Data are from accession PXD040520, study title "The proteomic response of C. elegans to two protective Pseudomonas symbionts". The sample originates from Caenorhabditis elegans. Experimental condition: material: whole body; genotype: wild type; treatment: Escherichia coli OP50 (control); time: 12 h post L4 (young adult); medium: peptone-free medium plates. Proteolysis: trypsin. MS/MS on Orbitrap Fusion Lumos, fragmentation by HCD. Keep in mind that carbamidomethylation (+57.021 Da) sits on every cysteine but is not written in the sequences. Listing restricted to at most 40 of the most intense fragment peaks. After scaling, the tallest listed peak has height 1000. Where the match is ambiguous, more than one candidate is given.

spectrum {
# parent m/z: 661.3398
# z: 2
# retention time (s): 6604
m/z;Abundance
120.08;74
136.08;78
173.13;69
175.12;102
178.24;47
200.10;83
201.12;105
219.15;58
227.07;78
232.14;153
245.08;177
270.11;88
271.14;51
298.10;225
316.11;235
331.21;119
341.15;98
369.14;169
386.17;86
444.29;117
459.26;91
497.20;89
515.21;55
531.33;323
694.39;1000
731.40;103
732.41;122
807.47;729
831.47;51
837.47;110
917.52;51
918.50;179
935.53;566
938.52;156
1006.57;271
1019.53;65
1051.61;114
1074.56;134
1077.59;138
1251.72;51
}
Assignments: 136.08 -> imm(Y), 173.13 -> int SL-CO, 175.12 -> y1, 200.10 -> int AQ, 201.12 -> int SL, 227.07 -> b2-H2O, 232.14 -> y2, 245.08 -> b2, 271.14 -> int AAQ, 298.10 -> b3-H2O, 316.11 -> b3, 331.21 -> y3, 369.14 -> b4-H2O, 386.17 -> int DAAQ, 444.29 -> y4, 459.26 -> y8-H2O²⁺, 497.20 -> b5-H2O, 515.21 -> b5, 531.33 -> y5, 694.39 -> y6, 807.47 -> y7, 917.52 -> y8-H2O, 918.50 -> y8-NH3, 935.53 -> y8, 1006.57 -> y9
Best candidate: EDAAQIYSLVGR
Estimated confidence: 99%
Modifications: none
Theoretical neutral mass: 1320.6674 Da
Error: -1.8 ppm
Matched intensity: 79%
Backbone bonds with an ion: 10 of 11
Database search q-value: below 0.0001
Protein's organism: Caenorhabditis elegans
Neutral mass: 1320.665 Da
Order not fixed by the main ion series: E1-D2